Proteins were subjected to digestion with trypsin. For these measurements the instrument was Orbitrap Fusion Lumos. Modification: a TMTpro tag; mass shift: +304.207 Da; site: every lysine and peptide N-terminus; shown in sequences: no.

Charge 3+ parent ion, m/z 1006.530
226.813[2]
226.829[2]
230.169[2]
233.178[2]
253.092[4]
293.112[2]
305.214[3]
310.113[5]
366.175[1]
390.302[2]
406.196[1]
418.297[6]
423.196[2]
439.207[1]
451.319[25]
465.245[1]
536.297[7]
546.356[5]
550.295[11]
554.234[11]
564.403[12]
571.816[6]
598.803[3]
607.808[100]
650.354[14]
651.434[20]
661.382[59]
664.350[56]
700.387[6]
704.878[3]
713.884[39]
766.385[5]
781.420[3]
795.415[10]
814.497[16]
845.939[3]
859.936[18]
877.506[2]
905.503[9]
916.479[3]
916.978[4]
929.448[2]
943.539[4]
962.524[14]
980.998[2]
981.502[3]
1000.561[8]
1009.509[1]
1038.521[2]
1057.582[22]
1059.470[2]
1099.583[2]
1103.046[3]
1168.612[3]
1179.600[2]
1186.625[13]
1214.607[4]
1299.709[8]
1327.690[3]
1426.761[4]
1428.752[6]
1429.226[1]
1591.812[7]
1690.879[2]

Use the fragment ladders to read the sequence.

Precursor m/z = 1006.530, charge = 3+, neutral mass = 3016.568 Da.

The y series goes from the C-terminus, and its starting value is water plus a proton (19.018):
y1 451.319: +432.301 = K(+304.21)
y2 564.403: +113.084 = L/I
y3 651.434: +87.031 = S
y4 814.497: +163.063 = Y
y5 943.539: +129.042 = E
y6 1000.561: +57.022 = G
y7 1057.582: +57.021 = G
y8 1186.625: +129.043 = E
y9 1299.709: +113.084 = L/I
y10 1428.752: +129.043 = E
y11 1591.812: +163.060 = Y
y12 1690.879: +99.067 = V
What is left from the last y ion to MH+: 1326.70 = an unassigned stretch

b series (read from the N-terminus; start 1.007, a proton):
b1 418.297: +417.290 = L/I with the terminal +304.21
b2 546.356: +128.059 = Q
b3 661.382: +115.026 = D
b5 905.503: +244.121 = maybe F + P, or L/I + M; order not shown
b6 962.524: +57.021 = G
b7 1099.583: +137.059 = H
b8 1214.607: +115.024 = D
b9 1327.690: +113.083 = L/I
b10 1426.761: +99.071 = V

Reading, N- to C-terminus: LQD{244.121}GHDLVYELEGGEYSLK (unresolved stretches are given as masses). L is written for L/I.

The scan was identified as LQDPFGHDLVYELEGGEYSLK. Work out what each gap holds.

244.121 = PF (calculated 244.121)
Peptide mass: 3016.568 Da (calculated).

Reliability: very strong
Annotation: 607.808 is b8 2+ | 661.382 is b3 | 664.350 is b9 2+ | 713.884 is b10 2+ | 451.319 is y1 | 1057.582 is y7 | 651.434 is y3 | 859.936 is b12 2+ | 814.497 is y4 | 962.524 is b6 | 650.354 is y9 2+ | 1186.625 is y8 | 564.403 is y2 | 554.234 is int. PFGHD | 550.295 is b7 2+ | 795.415 is b11 2+ | 905.503 is b5 | 1299.709 is y9 | 1000.561 is y6 | 1591.812 is y11 | 418.297 is b1 | 1428.752 is y10 | 310.113 is int. GHD | 546.356 is b2 | 943.539 is y5 | 916.978 is b13 2+ isotope | 1214.607 is b8 | 253.092 is int. HD | 1426.761 is b10 | 981.502 is b14 2+ isotope | 598.803 is b8-H2O 2+ | 1168.612 is y8-H2O | 305.214 is tag ion | 916.479 is b13 2+ | 845.939 is y12 2+ | 704.878 is b10-H2O 2+ | 1327.690 is b9 | 980.998 is b14 2+ | 1099.583 is b7 | 877.506 is a5 | 293.112 is int. YE | 390.302 is a1 | 423.196 is int. GHDL | 1690.879 is y12 | 439.207 is int. PFGH | 406.196 is int. YEL | 465.245 is int. HDLV | 366.175 is int. HDL | 1009.509 is b15 2+